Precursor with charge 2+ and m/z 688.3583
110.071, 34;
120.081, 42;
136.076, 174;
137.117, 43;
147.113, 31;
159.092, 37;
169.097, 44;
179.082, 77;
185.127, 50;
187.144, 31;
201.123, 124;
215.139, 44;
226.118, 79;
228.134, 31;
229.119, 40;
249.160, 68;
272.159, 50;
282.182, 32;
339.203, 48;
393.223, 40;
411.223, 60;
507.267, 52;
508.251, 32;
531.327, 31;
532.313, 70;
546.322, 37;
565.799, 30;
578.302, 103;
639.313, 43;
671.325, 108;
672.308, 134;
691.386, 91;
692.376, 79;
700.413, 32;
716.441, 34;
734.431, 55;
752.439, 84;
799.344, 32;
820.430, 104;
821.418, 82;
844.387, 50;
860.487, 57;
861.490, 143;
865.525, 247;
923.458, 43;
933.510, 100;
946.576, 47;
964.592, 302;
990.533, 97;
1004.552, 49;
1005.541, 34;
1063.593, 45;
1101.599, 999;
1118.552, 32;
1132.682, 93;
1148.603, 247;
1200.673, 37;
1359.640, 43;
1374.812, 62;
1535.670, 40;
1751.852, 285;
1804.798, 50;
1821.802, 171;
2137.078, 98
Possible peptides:
- DLGTESQIFISR[Label:13C(6)15N(4)]: leaning, 65%
- none of these: doubtful, 35%
Observed mass: 1374.702 Da
Peaks accounted for: {"120.081": "imm F", "185.127": "y1+", "201.123": "a2+", "229.119": "b2+", "272.159": "y2+", "532.313": "y4+", "860.487": "y7+"}

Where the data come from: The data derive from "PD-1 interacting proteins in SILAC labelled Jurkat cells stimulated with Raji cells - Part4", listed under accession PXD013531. Source organism: Homo sapiens. The sample: strain: Jurkat T cells with heavy-labelled Raji B cells; material: PD-1-OST affinity-purified complexes from cell lysate; extract: Strep-Tactin affinity purification. Enzyme: trypsin. MS/MS acquired on Orbitrap Fusion Lumos. Where isotope peaks gave a fragment's charge, it was converted to its singly charged m/z.